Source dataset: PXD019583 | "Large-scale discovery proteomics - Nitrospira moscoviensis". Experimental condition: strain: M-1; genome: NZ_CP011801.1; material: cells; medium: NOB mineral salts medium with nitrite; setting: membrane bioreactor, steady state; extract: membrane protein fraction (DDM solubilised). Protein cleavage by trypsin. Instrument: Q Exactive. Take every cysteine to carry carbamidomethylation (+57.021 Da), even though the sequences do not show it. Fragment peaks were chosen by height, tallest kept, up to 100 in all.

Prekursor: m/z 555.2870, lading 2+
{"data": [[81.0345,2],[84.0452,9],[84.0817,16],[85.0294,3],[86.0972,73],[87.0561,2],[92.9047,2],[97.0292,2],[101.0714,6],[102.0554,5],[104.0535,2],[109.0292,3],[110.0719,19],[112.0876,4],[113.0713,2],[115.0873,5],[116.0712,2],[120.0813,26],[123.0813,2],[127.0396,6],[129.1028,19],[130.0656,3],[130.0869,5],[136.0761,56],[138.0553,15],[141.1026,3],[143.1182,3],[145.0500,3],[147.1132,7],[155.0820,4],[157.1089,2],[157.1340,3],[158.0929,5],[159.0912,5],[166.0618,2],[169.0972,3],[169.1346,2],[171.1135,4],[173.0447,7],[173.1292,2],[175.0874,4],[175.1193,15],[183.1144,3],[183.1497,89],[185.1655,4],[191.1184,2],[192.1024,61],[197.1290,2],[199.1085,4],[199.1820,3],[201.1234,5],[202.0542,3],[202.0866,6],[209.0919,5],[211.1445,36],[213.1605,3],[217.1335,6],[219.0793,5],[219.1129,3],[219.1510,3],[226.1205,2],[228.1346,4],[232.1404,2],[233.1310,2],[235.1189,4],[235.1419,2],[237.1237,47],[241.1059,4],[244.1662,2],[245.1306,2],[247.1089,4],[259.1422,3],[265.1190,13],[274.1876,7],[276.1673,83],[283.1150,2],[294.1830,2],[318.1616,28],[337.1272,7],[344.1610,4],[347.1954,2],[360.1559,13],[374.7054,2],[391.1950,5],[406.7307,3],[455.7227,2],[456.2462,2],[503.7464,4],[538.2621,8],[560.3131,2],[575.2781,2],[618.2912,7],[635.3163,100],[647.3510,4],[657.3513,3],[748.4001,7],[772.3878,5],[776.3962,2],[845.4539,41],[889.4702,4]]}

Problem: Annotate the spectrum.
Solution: {"L/I immonium": 86.10, "R-NH3 immonium": 112.09, "F immonium": 120.08, "Y immonium": 136.08, "y1-H2O": 157.11, "y1-NH3": 158.09, "int TP-CO": 171.11, "y1": 175.12, "int PL-CO": 183.15, "int TP": 199.11, "int PL": 211.14, "int PF-CO": 217.13, "a2": 237.12, "int PF": 245.13, "b2-H2O": 247.11, "y2-NH3": 259.14, "b2": 265.12, "y2": 276.17, "y5(2+)": 318.16, "b3-H2O": 344.16, "int PFD": 360.16, "y6(2+)": 374.71, "y3": 391.20, "y4": 538.26, "y5-NH3": 618.29, "y5": 635.32, "y6": 748.40, "y7": 845.45}

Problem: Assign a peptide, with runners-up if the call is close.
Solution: YTPLPFDTR (99%)

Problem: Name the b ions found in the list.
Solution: b2.